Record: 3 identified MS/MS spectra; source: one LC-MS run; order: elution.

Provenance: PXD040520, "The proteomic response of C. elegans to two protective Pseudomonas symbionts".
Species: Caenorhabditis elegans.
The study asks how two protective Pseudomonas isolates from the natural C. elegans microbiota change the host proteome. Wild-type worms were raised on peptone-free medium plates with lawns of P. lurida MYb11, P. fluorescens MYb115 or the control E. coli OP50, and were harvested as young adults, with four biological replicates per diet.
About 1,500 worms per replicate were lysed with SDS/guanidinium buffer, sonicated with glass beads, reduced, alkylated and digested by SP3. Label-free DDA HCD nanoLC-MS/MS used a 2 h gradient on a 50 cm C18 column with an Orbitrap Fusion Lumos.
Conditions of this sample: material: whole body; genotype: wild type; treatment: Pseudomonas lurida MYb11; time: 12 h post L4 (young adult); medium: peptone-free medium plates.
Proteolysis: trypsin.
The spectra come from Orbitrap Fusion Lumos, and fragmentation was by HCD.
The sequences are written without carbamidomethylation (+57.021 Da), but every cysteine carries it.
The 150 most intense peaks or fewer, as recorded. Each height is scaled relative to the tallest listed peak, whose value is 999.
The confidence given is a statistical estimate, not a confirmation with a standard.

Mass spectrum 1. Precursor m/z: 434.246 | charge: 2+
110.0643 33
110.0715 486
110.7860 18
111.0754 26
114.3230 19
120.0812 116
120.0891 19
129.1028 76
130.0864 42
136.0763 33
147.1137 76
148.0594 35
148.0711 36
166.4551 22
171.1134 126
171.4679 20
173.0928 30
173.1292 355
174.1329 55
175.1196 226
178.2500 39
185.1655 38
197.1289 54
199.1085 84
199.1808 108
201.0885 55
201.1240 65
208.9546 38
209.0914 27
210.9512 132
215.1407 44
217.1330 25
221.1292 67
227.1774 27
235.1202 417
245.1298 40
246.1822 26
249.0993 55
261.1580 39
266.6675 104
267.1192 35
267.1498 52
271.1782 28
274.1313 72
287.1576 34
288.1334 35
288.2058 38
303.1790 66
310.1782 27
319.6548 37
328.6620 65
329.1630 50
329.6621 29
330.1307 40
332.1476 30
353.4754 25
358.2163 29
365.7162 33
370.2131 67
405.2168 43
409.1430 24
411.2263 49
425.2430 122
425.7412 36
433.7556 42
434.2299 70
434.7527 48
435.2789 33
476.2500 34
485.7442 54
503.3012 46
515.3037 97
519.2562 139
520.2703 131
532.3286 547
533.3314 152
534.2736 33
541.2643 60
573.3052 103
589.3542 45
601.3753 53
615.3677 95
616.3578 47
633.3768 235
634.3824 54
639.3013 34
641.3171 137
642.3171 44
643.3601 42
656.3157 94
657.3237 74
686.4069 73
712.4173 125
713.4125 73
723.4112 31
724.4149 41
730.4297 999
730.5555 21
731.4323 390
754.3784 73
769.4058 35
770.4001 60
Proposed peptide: HPTPFLR
Assignment confidence: good, 95%
Formula: C41H62N12O9 | Taxon: Caenorhabditis elegans
Ion assignments: 175.1196 [y1] | 288.2058 [y2] | 532.3286 [y4] | 266.6675 [y4++] | 633.3768 [y5] | 730.4297 [y6] | 365.7162 [y6++] | 235.1202 [b2] | 271.1782 [y2-NH3] | 515.3037 [y4-NH3] | 615.3677 [y5-H2O] | 712.4173 [y6-H2O] | 425.2430 [precursor-H2O++] | 171.1134 [int PT-CO] | 199.1085 [int PT] | 217.1330 [int PF-CO] | 245.1298 [int PF] | 358.2163 [int PFL] | 110.0715 [immonium H] | 120.0812 [immonium F] | 111.0754 [immonium H isotope] | 425.7412 [precursor-H2O++ isotope] | 533.3314 [y4 isotope] | 634.3824 [y5 isotope] | 731.4323 [y6 isotope]

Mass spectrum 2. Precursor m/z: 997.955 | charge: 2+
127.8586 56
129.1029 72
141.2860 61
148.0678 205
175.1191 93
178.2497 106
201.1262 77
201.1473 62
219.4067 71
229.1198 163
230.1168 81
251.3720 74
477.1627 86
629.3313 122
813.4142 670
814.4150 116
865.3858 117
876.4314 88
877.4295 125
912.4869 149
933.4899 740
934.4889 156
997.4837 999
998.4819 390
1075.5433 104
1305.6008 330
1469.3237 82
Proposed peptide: LSEM[Oxidation]NVDDYVPSPEEVR
Assignment confidence: good, 90%
Formula: C84H131N21O33S | Taxon: Caenorhabditis elegans
Ion assignments: 175.1191 [y1] | 629.3313 [y5] | 813.4142 [y7] | 912.4869 [y8] | 1075.5433 [y9] | 1305.6008 [y11] | 201.1262 [b2] | 229.1198 [int EV] | 814.4150 [y7 isotope]

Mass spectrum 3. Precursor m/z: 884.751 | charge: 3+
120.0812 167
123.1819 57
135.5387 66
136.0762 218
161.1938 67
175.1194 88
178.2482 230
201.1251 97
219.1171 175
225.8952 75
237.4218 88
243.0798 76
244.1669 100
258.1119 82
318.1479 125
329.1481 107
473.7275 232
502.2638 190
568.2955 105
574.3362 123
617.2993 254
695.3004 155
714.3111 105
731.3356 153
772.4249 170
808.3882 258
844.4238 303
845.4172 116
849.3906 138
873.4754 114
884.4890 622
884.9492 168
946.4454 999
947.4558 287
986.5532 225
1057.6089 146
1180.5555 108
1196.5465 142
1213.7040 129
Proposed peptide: ELADEHLPVGFTFSYPCDQTGLR
Assignment confidence: good, 90%
Formula: C118H174N30O38S | Taxon: Caenorhabditis elegans
Ion assignments: 175.1194 [y1] | 574.3362 [y5] | 849.3906 [y7] | 946.4454 [y8] | 473.7275 [y8++] | 1196.5465 [y10] | 695.3004 [b6] | 808.3882 [b7] | 714.3111 [y12-NH3++] | 120.0812 [immonium F] | 136.0762 [immonium Y] | 947.4558 [y8 isotope]